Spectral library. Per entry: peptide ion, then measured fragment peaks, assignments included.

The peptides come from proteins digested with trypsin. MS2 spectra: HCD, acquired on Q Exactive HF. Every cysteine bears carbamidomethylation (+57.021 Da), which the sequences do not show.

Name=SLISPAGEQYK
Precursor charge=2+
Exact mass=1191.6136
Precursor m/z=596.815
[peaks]
84.045 [8] = Imm-E-18
84.081 [28] = Imm-K-17
86.097 [100] = Imm-L/I
87.056 [4]
101.071 [32] = Imm-Q
102.056 [6] = Imm-E
110.072 [11]
120.081 [21]
129.102 [36] = y1-18
130.086 [10] = y1-17
136.076 [28] = Imm-Y
141.102 [4] = internal-PA-28
147.113 [14] = y1
157.097 [4] = internal-SP-28
158.093 [3]
169.097 [7] = internal-PA
173.129 [66] = a2
175.119 [18]
181.097 [3]
183.113 [7] = b2-18
184.108 [10]
185.092 [4] = internal-SP
185.165 [39]
201.123 [62] = b2
207.113 [4]
212.103 [14]
213.160 [34]
226.119 [6] = internal-PAG
229.118 [3]
238.156 [4]
249.124 [7]
283.142 [4]
292.166 [4] = y2-18
310.176 [4] = y2
312.227 [4]
314.208 [9] = b3
355.161 [4] = internal-PAGE
396.698 [20] = y7(2+)
421.211 [4] = y3-17
426.196 [6]
429.245 [4]
438.275 [3]
480.261 [4]
483.219 [5] = internal-PAGEQ
521.789 [34]
535.785 [4]
544.300 [31]
563.337 [8]
624.299 [11] = y5
625.294 [4]
646.282 [4] = internal-PAGEQY
654.336 [5]
662.400 [14]
695.337 [11] = y6
769.372 [9]
777.426 [10]
792.387 [31] = y7
876.491 [4]
879.422 [25] = y8
882.457 [12]
886.473 [15]
981.524 [13]
987.519 [5]
992.500 [8] = y9
//
Probability: 99%

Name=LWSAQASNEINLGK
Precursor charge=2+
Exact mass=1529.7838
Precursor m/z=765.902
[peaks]
110.072 [30]
115.087 [13]
120.081 [63]
129.102 [100] = y1-18
130.065 [20]
130.086 [59] = y1-17
136.076 [21]
141.102 [81]
147.113 [96] = y1
159.077 [13]
159.092 [33] = Imm-W
165.102 [14]
175.119 [20]
187.087 [28]
187.144 [51]
199.181 [25]
200.139 [16]
204.134 [38] = y2
215.139 [40]
226.118 [15]
240.134 [26]
258.145 [62]
272.175 [51] = a2
276.156 [39]
300.169 [46] = b2
317.217 [23] = y3
389.239 [38]
400.230 [17]
431.262 [29] = y4
485.306 [60]
550.907 [13]
566.277 [15]
601.390 [14]
630.468 [15]
635.396 [13]
643.839 [21]
659.961 [16]
669.554 [13]
676.312 [18]
710.039 [15]
714.356 [19]
717.123 [22]
758.153 [17]
851.432 [15]
867.504 [25]
874.462 [35] = y8
930.487 [57]
945.508 [39] = y9
946.495 [17]
974.469 [19]
975.459 [13]
1043.575 [52]
1056.524 [16] = y10-17
1073.544 [15]
1114.632 [19]
1142.638 [75]
1144.621 [28]
1227.708 [18]
1231.629 [42] = y12
1255.719 [47]
1304.538 [16]
1316.724 [15]
1384.788 [25]
1385.748 [21]
//
Probability: 99%